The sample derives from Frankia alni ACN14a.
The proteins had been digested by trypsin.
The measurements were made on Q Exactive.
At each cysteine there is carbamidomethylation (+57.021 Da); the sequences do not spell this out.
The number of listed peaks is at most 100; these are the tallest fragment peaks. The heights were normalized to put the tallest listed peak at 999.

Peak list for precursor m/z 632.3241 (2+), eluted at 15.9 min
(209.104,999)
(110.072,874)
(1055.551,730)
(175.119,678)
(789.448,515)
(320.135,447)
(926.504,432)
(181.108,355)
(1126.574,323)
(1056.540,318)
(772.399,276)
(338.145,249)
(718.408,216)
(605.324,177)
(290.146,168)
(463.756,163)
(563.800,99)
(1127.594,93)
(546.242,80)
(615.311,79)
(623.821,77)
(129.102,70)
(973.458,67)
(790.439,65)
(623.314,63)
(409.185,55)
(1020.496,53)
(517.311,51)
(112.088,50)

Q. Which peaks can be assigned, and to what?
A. 209.10 -> b2+; 110.07 -> imm(H); 1055.55 -> y9+; 175.12 -> y1+; 789.45 -> y7+; 320.14 -> b3-H2O+; 926.50 -> y8+; 181.11 -> a2+; 1126.57 -> y10+; 338.15 -> b3+; 718.41 -> y6+; 605.32 -> y5+; 463.76 -> y8++; 563.80 -> y10++; 546.24 -> b5+; 623.82 -> prec-NH3++; 623.31 -> prec-H2O++; 409.19 -> int AEHA; 112.09 -> imm(R-NH3)

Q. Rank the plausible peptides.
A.
1. HAEHALSETLR: 99%

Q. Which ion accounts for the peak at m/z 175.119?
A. The annotation at m/z 175.119 is y1+, which stands for the last residue (R), charge 1+.

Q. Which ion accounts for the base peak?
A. Ion: b2+. m/z: 209.104. Corresponds to the first 2 residues (HA), charge 1+.

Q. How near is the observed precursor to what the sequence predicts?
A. Error -2.5 ppm vs. calculated m/z 632.3257.

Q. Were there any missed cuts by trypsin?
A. No, none.